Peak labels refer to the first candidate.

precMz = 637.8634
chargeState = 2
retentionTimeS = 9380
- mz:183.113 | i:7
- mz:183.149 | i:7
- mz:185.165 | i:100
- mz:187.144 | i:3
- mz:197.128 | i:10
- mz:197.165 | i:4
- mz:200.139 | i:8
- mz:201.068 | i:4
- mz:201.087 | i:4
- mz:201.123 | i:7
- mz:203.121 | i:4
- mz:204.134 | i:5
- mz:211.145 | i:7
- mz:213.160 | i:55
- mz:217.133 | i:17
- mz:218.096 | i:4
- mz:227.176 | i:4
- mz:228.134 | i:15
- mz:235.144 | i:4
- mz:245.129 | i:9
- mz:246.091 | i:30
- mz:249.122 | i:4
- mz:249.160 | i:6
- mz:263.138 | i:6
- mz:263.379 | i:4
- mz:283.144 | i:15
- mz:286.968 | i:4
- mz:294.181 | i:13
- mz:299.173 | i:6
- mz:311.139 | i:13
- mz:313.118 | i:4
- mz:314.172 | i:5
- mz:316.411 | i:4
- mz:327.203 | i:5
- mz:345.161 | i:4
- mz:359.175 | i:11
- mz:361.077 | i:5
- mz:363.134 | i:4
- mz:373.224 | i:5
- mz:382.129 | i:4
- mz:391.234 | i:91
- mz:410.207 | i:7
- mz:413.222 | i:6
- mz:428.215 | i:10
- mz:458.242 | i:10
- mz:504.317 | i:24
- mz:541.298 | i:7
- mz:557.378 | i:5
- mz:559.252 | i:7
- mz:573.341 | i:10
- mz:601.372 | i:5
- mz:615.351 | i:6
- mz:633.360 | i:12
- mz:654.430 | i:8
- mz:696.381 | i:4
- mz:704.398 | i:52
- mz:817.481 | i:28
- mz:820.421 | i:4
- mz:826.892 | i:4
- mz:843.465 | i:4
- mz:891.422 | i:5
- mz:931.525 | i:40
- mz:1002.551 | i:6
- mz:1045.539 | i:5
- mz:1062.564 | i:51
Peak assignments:
a(2)	185.165
y(3)	391.234
b(2)	213.160
y(6)	704.398
y(9)	1062.564
y(8)	931.525
int MN	246.091
y(7)	817.481
y(4)	504.317
int PF-CO	217.133
int NI	228.134
y(2)	294.181
y(5)	633.360
int MNI	359.175
b(4)	458.242
int NIAE	428.215
int PF	245.129
int NI-CO	200.139
int LP	211.145
int LP-CO	183.149
y(5)-H2O	615.351
int NIA	299.173
y(9)-NH3	1045.539
y(3)-H2O	373.224
int IAE	314.172
int MN-CO	218.096
int VMN	345.161
int AE	201.087
Peptide: LVMNIAELPFK (confidence 0.99)
Mods: none
Formula: C60H99N13O15S
Calculated monoisotopic mass: 1273.7104 Da
Matched intensity: 75%
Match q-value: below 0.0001
Measured neutral mass: 1273.712 Da

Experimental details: Sample from Chlorobaculum tepidum TLS. The sample: material: whole cell lysate; time: 20 hours post incubation. Peptides were produced with trypsin as the protease. Precursor fragmentation: HCD.